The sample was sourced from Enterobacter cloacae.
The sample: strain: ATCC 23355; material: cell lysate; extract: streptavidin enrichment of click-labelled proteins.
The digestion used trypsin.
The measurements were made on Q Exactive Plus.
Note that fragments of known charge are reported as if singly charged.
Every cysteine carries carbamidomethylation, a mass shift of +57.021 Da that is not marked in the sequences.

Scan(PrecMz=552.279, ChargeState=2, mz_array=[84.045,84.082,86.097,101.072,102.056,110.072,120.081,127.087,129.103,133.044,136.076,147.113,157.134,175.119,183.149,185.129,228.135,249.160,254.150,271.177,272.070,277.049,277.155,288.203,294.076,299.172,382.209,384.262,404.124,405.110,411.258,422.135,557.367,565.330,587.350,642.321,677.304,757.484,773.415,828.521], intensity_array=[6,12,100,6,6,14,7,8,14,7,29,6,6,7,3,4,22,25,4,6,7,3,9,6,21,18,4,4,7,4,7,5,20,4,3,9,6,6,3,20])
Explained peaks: y(2) (294.08) | y(3) (422.14) | b(3) (228.14) | b(4) (299.17) | y(3)-H2O (404.12) | y(3)-NH3 (405.11) | a(4) (271.18) | int IK[+43.0058]V (384.26) | imm(Q-NH3) (84.05) | imm(L/I) (86.10) | imm(Q) (101.07) | imm(C(cam)) (133.04)
Suggested sequence: GGLAIK[+43.0058]VQCD (tentative, 40%)
Precursor neutral mass: 1102.543 Da